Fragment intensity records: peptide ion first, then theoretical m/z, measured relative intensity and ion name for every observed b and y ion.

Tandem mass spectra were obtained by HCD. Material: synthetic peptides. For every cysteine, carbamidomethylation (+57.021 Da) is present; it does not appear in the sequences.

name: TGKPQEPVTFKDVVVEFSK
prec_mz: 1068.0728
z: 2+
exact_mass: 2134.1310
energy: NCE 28
1848.974 : 19% y16
1754.932 : 6% b16
1625.890 : 7% b15
1623.863 : 8% y14
1526.821 : 6% b14
1494.820 : 50% y13
1328.684 : 5% b12
1298.699 : 10% y11
1085.563 : 5% b10
995.020 : 9% b18(2+)
989.038 : 15% y17(2+)
951.504 : 11% b17(2+)
938.494 : 6% b9
924.991 : 100% y16(2+)
922.488 : 4% y8
877.970 : 8% b16(2+)
837.446 : 9% b8
807.461 : 8% y7
763.914 : 5% b14(2+)
747.914 : 5% y13(2+)
714.380 : 4% b13(2+)
708.393 : 9% y6
641.325 : 45% b6
609.324 : 14% y5
512.283 : 7% b5
510.256 : 13% y4
381.213 : 11% y3
287.171 : 13% b3
234.145 : 7% y2
//

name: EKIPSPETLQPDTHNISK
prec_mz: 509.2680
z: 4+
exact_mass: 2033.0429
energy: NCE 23
1039.517 : 2% y9
911.458 : 28% y8
882.457 : 3% b8
781.409 : 3% b7
740.376 : 28% y13(2+)
699.378 : 4% y6
691.849 : 16% y12(2+)
627.328 : 50% y11(2+)
598.331 : 3% y5
576.804 : 16% y10(2+)
562.303 : 3% b10(2+)
555.314 : 10% b5
522.930 : 3% y14(3+)
520.262 : 11% y9(2+)
493.919 : 100% y13(3+)
468.282 : 3% b4
461.272 : 1% y4
456.233 : 55% y8(2+)
441.732 : 3% b8(2+)
418.554 : 8% y11(3+)
391.208 : 3% b7(2+)
384.872 : 4% y10(3+)
371.229 : 8% b3
350.193 : 13% y6(2+)
326.687 : 1% b6(2+)
304.491 : 2% y8(3+)
278.160 : 3% b5(2+)
258.145 : 3% b2
234.145 : 4% y2
147.113 : 1% y1
//

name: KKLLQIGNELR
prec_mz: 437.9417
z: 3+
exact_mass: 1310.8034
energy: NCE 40
829.453 : 2% y7
701.394 : 26% y6
611.424 : 8% b5
588.310 : 100% y5
531.289 : 23% y4
483.365 : 5% b4
417.246 : 14% y3
370.281 : 6% b3
351.201 : 6% y6(2+)
288.203 : 55% y2
257.197 : 6% b2
242.186 : 5% b4(2+)
175.119 : 45% y1
129.102 : 27% b2(2+)
//